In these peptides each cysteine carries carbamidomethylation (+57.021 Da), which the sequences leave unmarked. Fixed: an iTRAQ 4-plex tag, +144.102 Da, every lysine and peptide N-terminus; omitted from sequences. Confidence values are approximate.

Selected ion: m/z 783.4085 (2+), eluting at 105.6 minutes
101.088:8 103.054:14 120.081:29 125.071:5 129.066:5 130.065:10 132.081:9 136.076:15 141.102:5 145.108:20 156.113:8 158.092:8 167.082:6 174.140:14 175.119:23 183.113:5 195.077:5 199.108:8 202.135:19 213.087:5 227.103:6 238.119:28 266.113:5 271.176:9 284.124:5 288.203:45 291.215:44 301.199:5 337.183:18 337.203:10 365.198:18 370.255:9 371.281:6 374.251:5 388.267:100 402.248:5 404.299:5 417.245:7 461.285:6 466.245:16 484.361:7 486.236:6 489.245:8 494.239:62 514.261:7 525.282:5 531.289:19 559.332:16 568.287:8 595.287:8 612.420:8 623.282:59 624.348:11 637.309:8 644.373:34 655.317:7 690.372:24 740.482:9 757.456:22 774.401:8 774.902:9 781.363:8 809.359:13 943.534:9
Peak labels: 175.119 y1, 288.203 y2, 417.245 y3, 531.289 y4, 644.373 y5, 757.456 y6, 943.534 y7, 365.198 b2, 494.239 b3, 623.282 b4, 809.359 b5, 158.092 y1-NH3, 271.176 y2-NH3, 514.261 y4-NH3, 337.203 a2, 466.245 a3, 595.287 a4, 781.363 a5, 774.401 precursor-H2O++, 774.902 precursor-NH3++, 136.076 imm(Y), 145.108 whole tag
Best candidate: GYEEWLLNEIR (prob. 0.99)
Modifications: only the fixed ones
Molecular formula: C69[13C]3H108N17[15N]O21
Monoisotopic mass: 1564.8007 Da
Mass error: +1.1 ppm
Intensity explained: 45%
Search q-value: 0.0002
Observed mass: 1564.802 Da

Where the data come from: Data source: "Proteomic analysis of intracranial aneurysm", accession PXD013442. Sample species: Homo sapiens. The study examines the proteomic basis of intracranial aneurysm formation, rupture and subsequent cerebral vasospasm. Pooled brain vessel tissue and serum from three patient subgroups with intracranial aneurysm and a control group without cerebrovascular disorder were compared by iTRAQ labelling, with each run holding all four groups. Conditions of this sample: material: brain vessel tissue; groups in itraq mix: control and three intracranial aneurysm subgroups (pooled). Digestion was done with trypsin. Precursors were fragmented using HCD; instrument: LTQ Orbitrap.